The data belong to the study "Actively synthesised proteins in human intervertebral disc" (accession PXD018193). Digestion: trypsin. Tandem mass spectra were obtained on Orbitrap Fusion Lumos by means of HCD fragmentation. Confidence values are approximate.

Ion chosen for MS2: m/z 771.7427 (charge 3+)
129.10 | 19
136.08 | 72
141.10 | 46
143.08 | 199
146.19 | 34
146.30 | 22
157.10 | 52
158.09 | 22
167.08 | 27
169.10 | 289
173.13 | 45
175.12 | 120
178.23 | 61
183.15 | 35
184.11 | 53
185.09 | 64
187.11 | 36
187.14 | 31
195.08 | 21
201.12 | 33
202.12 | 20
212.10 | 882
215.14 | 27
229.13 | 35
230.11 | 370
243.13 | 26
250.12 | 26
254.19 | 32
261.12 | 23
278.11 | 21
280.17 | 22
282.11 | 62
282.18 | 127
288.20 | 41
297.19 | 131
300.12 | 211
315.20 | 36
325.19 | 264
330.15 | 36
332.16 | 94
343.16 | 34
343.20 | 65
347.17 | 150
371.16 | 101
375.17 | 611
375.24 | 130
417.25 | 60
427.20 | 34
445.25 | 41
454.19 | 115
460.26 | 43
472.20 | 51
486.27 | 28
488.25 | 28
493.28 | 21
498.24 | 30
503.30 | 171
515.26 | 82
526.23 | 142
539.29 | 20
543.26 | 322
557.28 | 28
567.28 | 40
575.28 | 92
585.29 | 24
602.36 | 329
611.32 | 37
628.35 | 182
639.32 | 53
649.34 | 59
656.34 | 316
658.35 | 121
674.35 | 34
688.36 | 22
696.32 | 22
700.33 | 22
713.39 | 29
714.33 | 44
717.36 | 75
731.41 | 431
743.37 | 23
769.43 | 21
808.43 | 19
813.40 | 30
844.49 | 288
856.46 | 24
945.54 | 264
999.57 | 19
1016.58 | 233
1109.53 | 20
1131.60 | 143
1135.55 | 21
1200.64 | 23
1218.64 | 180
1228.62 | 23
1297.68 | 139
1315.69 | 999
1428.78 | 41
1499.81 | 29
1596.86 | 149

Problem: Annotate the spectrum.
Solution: y1 +R = 175.12; y2 +L = 288.20; y3 +S = 375.24; y4 +Q = 503.30; y5 +V = 602.36; y6 +E = 731.41; y7 +L = 844.49; y8 +T = 945.54; y9 +A = 1016.58; y10 +D = 1131.60; y11 +S = 1218.64; y12 +P = 1315.69; y12²⁺ = 658.35; y13 +I = 1428.78; y14 +A = 1499.81; y15 +P = 1596.86; b1 +(carb)-V = 143.08; b2 +S = 230.11; b3 +L = 343.20; b6 +PNY = 717.36; y1-NH3 = 158.09; y4-NH3 = 486.27; y6-H2O = 713.39; y12-H2O = 1297.68; y12-H2O²⁺ = 649.34; b2-H2O = 212.10; b3-H2O = 325.19; b6-NH3 = 700.33; a2 = 202.12; a3 = 315.20; int PA-CO = 141.10; int PS-CO = 157.10; int PS-H2O = 167.08; int PA = 169.10; int SL-CO = 173.13; int PS = 185.09; int TL-CO = 187.14; int SL = 201.12; int TL = 215.14; int LE = 243.13; int NY-CO = 250.12; int YP = 261.12; int NY = 278.11; int PSD-H2O = 282.11; int PAI = 282.18; int PSD = 300.12; int YPA = 332.16; int PSDA = 371.16; int PNY = 375.17; int YPAI = 445.25; int PSDAT = 472.20; int LPNY = 488.25; int PNYPA = 543.26; int PSDATL = 585.29; int PNYPAI = 656.34; imm. Y = 136.08

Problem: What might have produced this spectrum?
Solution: (carb)-VSLPNYPAIPSDATLEVQSLR (prob. 90%)

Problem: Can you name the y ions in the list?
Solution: y1, y2, y3, y4, y5, y6, y7, y8, y9, y10, y11, y12, y13, y14 and y15.

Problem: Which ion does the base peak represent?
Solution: That's y12 at m/z 1315.69, in other words the last 12 residues (PSDATLEVQSLR), charge 1+.